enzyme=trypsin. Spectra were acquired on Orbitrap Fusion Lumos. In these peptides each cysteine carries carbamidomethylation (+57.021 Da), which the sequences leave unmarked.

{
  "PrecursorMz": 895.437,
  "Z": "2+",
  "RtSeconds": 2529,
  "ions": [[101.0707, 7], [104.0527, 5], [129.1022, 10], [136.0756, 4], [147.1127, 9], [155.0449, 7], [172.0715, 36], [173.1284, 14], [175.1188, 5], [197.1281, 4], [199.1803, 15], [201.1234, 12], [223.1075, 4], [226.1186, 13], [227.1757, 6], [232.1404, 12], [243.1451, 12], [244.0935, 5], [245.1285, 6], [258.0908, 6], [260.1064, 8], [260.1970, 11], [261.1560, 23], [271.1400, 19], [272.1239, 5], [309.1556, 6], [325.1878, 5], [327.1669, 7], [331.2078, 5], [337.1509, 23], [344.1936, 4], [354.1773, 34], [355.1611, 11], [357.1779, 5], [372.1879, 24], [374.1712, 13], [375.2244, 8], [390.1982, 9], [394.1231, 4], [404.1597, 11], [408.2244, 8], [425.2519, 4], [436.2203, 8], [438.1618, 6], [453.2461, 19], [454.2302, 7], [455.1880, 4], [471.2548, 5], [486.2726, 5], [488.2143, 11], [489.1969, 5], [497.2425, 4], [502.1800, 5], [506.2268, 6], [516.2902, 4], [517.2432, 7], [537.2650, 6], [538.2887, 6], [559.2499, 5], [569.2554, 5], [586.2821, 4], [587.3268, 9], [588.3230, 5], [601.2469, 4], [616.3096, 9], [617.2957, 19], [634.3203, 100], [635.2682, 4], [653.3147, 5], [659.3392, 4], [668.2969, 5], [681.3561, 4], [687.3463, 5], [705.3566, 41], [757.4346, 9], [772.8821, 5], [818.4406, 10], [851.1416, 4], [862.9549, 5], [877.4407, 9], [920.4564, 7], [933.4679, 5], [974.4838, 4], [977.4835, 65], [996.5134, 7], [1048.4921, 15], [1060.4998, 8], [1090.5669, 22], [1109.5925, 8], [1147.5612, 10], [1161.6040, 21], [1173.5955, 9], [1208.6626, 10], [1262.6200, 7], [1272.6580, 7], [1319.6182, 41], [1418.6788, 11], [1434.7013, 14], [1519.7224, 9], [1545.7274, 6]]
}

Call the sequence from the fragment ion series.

With a charge of 2+, the precursor at m/z 895.437 amounts to 1788.859 Da as a neutral molecule.

y series, read from the C-terminus, beginning at water plus a proton (19.018):
y1 147.1127: +128.0949 = K
y2 261.1560: +114.0433 = N
y3 390.1982: +129.0422 = E
y4 537.2650: +147.0668 = F
y5 634.3203: +97.0553 = P
y6 705.3566: +71.0363 = A
y7 818.4406: +113.0840 = L/I
y8 933.4679: +115.0273 = D
y9 1048.4921: +115.0242 = possibly D
y10 1147.5612: +99.0691 = V
y12 1319.6182: +172.0570 = a mass that would fit D + G
y13 1418.6788: +99.0606 = V
y14 1519.7224: +101.0436 = T
Step from the final y ion to the whole peptide (MH+): 270.14 = a mass that would fit N + R

b series read N-terminus first; origin at a proton (1.007):
b2 172.0715: +171.0642 = a mass that would fit G + N
b3 271.1400: +99.0685 = V
b4 372.1879: +101.0479 = T
b5 471.2548: +99.0669 = V

Putting the steps together: <171.0642>VTV<172.0570>V<115.0242>DLAPFENK. This is not a full sequence. L is written for L/I.

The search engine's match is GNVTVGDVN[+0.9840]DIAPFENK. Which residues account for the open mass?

171.0642 Da is GN, whose residues add up to 171.064.
172.0570 Da is GD, whose residues add up to 172.048.
115.0242 Da is N[+0.9840], whose residues add up to 115.027.
The whole peptide comes to 1788.853 Da, against 1788.859 measured.

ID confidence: 99%
Peak identities: y5 = 634.32; y12 = 1319.62; y6 = 705.36; b2 = 172.07; b4-H2O = 354.18; b4 = 372.19; y2 = 261.16; b5-H2O = 453.25; y5-NH3 = 617.30; b3 = 271.14; y9 = 1048.49; internal VT-CO = 173.13; internal PFE = 374.17; a3 = 243.15; internal VT = 201.12; internal PFEN = 488.21; b4-NH3 = 355.16; y13 = 1418.68; y10 = 1147.56; y7 = 818.44; y1-H2O = 129.10; y5-H2O = 616.31; y1 = 147.11; y3 = 390.20; y14 = 1519.72; b2-NH3 = 155.04; b5-NH3 = 454.23; internal PF = 245.13; y4 = 537.27; internal EN = 244.09; y8 = 933.47; b5 = 471.25; y6-H2O = 687.35; internal VGD = 272.12; a4 = 344.19